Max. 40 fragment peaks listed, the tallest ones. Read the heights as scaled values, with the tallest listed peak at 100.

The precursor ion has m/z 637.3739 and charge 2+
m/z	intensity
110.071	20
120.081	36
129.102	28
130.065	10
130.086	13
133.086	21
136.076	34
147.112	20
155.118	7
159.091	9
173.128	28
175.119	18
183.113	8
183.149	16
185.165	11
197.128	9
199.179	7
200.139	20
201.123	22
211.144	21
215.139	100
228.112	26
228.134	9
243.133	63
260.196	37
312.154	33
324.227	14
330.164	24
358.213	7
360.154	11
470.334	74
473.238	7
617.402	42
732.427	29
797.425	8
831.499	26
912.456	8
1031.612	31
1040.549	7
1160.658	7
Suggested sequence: IESLVDFPILK (confident, 99%)
Chemical formula: C61H100N12O17 | Calculated mass: 1272.7329 Da | Precursor error: +0.2 ppm | Intensity explained: 76% | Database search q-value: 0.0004 | Neutral mass: 1272.733 Da | Residues whose order the peaks leave open: P8-I9
Peaks accounted for:
110.071	20	unassigned
120.081	36	imm. F
129.102	28	y1-H2O
130.065	10	unassigned
130.086	13	y1-NH3
133.086	21	unassigned
136.076	34	unassigned
147.112	20	y1
155.118	7	unassigned
159.091	9	unassigned
173.128	28	internal SL-CO
175.119	18	unassigned
183.113	8	internal SL-H2O
183.149	16	internal PI-CO
185.165	11	unassigned
197.128	9	unassigned
199.179	7	unassigned
200.139	20	unassigned
201.123	22	internal SL
211.144	21	internal PI
215.139	100	a2
228.112	26	unassigned
228.134	9	unassigned
243.133	63	b2
260.196	37	y2
312.154	33	b3-H2O
324.227	14	internal PIL
330.164	24	b3
358.213	7	internal FPI
360.154	11	internal DFP
470.334	74	y4
473.238	7	internal DFPI
617.402	42	y5
732.427	29	y6
797.425	8	unassigned
831.499	26	y7
912.456	8	unassigned
1031.612	31	y9
1040.549	7	unassigned
1160.658	7	y10

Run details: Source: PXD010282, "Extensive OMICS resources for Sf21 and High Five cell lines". Species listed for the study: Spodoptera frugiperda and Trichoplusia ni. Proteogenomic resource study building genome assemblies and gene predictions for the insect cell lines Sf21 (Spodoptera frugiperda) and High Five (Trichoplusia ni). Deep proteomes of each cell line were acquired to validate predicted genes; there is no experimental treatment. Experimental condition: strain: Sf21; material: cells; extract: tryptic peptides, high pH reversed-phase prefractionated; method: MaxQuant Andromeda peak list, HCD FTMS. Digestion: trypsin. The peak lists were processed by MaxQuant, which moves fragments of known charge to their 1+ m/z.